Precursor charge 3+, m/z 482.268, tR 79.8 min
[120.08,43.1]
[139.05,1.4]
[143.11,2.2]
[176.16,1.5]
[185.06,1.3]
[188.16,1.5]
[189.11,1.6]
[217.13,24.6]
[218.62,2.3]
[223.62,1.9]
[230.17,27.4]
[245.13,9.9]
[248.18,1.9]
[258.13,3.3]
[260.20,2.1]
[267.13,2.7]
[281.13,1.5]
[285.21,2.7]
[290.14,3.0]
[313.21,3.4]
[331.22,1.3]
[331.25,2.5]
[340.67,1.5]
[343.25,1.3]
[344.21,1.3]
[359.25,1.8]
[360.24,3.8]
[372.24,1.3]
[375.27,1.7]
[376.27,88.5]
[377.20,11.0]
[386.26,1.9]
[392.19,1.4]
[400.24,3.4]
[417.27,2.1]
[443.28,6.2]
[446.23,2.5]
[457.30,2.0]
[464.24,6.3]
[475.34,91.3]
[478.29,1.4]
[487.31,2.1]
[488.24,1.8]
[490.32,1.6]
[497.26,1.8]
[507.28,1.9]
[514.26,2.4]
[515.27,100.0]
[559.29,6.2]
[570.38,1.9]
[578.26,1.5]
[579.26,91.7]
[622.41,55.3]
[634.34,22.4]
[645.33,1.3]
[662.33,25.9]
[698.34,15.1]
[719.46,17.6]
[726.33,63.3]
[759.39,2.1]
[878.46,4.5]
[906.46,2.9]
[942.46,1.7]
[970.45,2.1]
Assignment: [+229.1629]-M[+15.9949]SDFPFVK[+229.1629] (prob. 0.99)
Elemental formula: C62[13C]8H107N11[15N]2O17S
Explained intensity: 86%
Cleavages seen: 7 of 7
Source protein: Vesicle-fusing ATPase 1 (comt, P46461)
Protein positions: 559-566
Precursor neutral mass: 1443.782 Da
Peak labels: 120.08: imm F, 217.13: internal FP-CO, 230.17: cleaved tag, 245.13: internal FP, 359.25: y1-NH3, 360.24: y4²⁺, 376.27: y1, 377.20: b1, 400.24: b2-CH4SO, 446.23: b2-H2O, 464.24: b2, 475.34: y2, 515.27: b3-CH4SO, 579.26: b3, 622.41: y3, 662.33: b4-CH4SO, 698.34: a4, 719.46: y4, 726.33: b4, 759.39: b5-CH4SO, 906.46: b6-CH4SO, 942.46: a6, 970.45: b6

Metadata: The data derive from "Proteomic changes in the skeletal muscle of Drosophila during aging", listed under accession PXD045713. The material is from Drosophila melanogaster. Sample details: run type: fraction series; strain: w1118; material: thorax (skeletal muscle), male; mixed conditions: age 1 week and 8 weeks; fraction: 6. Digest: trypsin. The spectra come from Orbitrap Fusion, and fragmentation was by HCD.